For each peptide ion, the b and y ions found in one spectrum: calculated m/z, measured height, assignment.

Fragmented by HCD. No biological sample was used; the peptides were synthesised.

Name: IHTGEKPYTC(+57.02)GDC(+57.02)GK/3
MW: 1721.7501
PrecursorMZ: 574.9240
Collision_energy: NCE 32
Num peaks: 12
147.113 331 y1
204.134 135 y2
251.150 999 b2
364.165 487 y3
536.213 218 y5
593.255 141 y10++
686.287 219 y12++
696.244 196 y6
736.811 739 y13++
797.292 404 y7
1057.408 565 y9
1371.567 143 y12

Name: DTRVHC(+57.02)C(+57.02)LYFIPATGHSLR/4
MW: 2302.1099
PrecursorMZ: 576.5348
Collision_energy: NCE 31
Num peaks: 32
175.119 132 y1
217.082 20 b2
256.651 121 y4++
285.161 90 y5++
288.203 58 y2
305.159 45 b5++
335.685 146 y6++
375.235 155 y3
385.174 100 b6++
419.730 952 y8++
421.228 25 y11+++
465.189 382 b7++
472.251 61 b4
476.272 82 y9++
512.294 169 y4
521.732 757 b8++
545.259 23 b13+++
549.806 35 y10++
565.610 35 y14+++
569.315 363 y5
603.263 999 b9++
609.310 211 b5
631.338 66 y11++
670.363 398 y6
676.797 770 b10++
733.339 217 b11++
741.400 204 y7
838.453 743 y8
1042.456 46 b8
1205.519 30 b9
1352.587 24 b10
1465.672 25 b11

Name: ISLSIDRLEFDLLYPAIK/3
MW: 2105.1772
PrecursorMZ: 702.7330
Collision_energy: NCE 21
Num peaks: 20
147.113 92 y1
201.123 354 b2
401.239 86 b4
428.287 192 y4
514.293 244 b9++
591.350 486 y5
645.340 476 b11++
701.882 460 b12++
704.434 457 y6
758.424 162 b13++
796.938 192 y13++
817.518 123 y7
853.480 265 y14++
896.996 939 y15++
932.545 207 y8
953.538 999 y16++
997.054 742 y17++
1027.578 114 b9
1079.614 150 y9
1289.674 104 b11

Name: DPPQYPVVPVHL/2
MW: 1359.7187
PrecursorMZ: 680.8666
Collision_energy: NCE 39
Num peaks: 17
132.102 49 y1
213.087 279 b2
269.161 999 y2
310.140 132 b3
368.229 63 y3
380.739 20 y7++
438.198 170 b4
465.282 645 y4
564.350 101 y5
601.262 60 b5
663.419 15 y6
760.472 107 y7
797.383 5 b7
896.451 12 b8
923.535 30 y8
1051.594 4 y9
1148.646 29 y10